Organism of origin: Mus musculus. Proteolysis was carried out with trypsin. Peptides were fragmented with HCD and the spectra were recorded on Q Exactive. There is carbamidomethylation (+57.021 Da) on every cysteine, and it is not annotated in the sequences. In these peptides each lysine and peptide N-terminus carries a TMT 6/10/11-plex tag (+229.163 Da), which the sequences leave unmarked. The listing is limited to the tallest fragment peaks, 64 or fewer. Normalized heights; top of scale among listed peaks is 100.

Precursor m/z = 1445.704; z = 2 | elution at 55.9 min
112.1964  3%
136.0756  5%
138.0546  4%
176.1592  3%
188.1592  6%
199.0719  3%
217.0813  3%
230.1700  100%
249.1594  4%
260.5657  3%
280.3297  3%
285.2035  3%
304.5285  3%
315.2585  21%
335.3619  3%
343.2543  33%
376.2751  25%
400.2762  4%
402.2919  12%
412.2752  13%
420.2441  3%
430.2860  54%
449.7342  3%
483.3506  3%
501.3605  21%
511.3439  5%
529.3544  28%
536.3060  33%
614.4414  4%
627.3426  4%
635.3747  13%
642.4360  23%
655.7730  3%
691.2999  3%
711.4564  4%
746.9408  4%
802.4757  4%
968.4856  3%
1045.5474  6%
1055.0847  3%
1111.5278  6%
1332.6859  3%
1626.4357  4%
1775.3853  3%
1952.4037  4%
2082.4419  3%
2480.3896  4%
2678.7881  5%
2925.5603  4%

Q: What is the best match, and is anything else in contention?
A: LSVLCQDNYLTQDSEEMVCK
Chance of being right: 99%
Runners-up: nothing close

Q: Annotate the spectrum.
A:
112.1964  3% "unknown"
136.0756  5% "Y immonium"
138.0546  4% "unknown"
176.1592  3% "unknown"
188.1592  6% "unknown"
199.0719  3% "internal-SE-H2O"
217.0813  3% "internal-SE"
230.1700  100% "intact tag"
249.1594  4% "unknown"
260.5657  3% "unknown"
280.3297  3% "unknown"
285.2035  3% "unknown"
304.5285  3% "unknown"
315.2585  21% "a1"
335.3619  3% "unknown"
343.2543  33% "b1"
376.2751  25% "y1"
400.2762  4% "unknown"
402.2919  12% "a2"
412.2752  13% "b2-H2O"
420.2441  3% "unknown"
430.2860  54% "b2"
449.7342  3% "unknown"
483.3506  3% "unknown"
501.3605  21% "a3"
511.3439  5% "b3-H2O"
529.3544  28% "b3"
536.3060  33% "y2"
614.4414  4% "a4"
627.3426  4% "unknown"
635.3747  13% "y3"
642.4360  23% "b4"
655.7730  3% "unknown"
691.2999  3% "unknown"
711.4564  4% "unknown"
746.9408  4% "unknown"
802.4757  4% "b5"
968.4856  3% "unknown"
1045.5474  6% "b7"
1055.0847  3% "unknown"
1111.5278  6% "y7"
1332.6859  3% "unknown"
1626.4357  4% "unknown"
1775.3853  3% "unknown"
1952.4037  4% "unknown"
2082.4419  3% "unknown"
2480.3896  4% "unknown"
2678.7881  5% "unknown"
2925.5603  4% "unknown"

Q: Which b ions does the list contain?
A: b1, b2, b3, b4, b5 and b7.

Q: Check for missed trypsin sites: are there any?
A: None were missed.